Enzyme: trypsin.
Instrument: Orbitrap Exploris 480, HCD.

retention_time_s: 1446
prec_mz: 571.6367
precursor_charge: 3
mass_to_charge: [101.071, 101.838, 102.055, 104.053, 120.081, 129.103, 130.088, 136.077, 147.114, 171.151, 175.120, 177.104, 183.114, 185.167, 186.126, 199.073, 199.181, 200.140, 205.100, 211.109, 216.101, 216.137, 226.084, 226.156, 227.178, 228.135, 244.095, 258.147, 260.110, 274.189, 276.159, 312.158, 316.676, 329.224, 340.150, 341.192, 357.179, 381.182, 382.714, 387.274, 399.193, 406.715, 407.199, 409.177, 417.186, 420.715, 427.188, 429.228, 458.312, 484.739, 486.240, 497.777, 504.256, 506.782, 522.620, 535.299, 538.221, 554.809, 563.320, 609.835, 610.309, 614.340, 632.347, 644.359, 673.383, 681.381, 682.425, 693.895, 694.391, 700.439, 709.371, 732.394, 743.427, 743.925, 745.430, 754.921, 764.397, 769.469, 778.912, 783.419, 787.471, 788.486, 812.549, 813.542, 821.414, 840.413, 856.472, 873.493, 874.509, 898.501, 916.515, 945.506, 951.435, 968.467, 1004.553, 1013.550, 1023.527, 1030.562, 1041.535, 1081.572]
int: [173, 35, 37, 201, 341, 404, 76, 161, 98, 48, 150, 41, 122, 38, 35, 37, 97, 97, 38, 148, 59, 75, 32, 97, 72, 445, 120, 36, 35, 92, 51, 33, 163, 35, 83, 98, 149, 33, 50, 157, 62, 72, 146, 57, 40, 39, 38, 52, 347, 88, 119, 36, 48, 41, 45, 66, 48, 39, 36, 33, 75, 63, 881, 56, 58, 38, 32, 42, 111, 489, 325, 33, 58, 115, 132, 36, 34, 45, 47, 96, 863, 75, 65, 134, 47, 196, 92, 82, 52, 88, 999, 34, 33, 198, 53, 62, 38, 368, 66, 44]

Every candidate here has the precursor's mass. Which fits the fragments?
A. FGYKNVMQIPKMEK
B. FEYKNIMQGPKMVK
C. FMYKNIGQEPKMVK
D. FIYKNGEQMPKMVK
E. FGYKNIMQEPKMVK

The answer is A, FGYKNVMQIPKMEK.

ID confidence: confident
Identified fragments: 101.071 = Imm-Q, 102.055 = Imm-E, 104.053 = Imm-M, 120.081 = Imm-F, 129.103 = y(1)-H2O, 130.088 = y(1)-NH3, 136.077 = Imm-Y, 147.114 = y(1), 177.104 = a(2), 205.100 = b(2), 258.147 = y(2)-H2O, 276.159 = y(2), 316.676 = y(5)(2+), 407.199 = y(3), 420.715 = b(7)(2+), 484.739 = b(8)(2+), 486.240 = internal-PKME, 535.299 = y(4), 610.309 = b(5), 614.340 = y(5)-H2O, 632.347 = y(5), 673.383 = y(11)(2+), 681.381 = a(6), 709.371 = b(6), 745.430 = y(6), 754.921 = y(12)(2+), 783.419 = y(13)(2+), 840.413 = b(7), 856.472 = y(7)-NH3, 873.493 = y(7), 951.435 = b(8)-NH3, 968.467 = b(8), 1004.553 = y(8), 1081.572 = b(9)
Probably co-isolated: LNESELALVR, charge 2, m/z 572.33; its peaks: 175.120 = y(1), 228.135 = b(2), 274.189 = y(2), 357.179 = b(3), 387.274 = y(3), 458.312 = y(4), 700.439 = y(6), 787.471 = y(7), 916.515 = y(8), 1030.562 = y(9)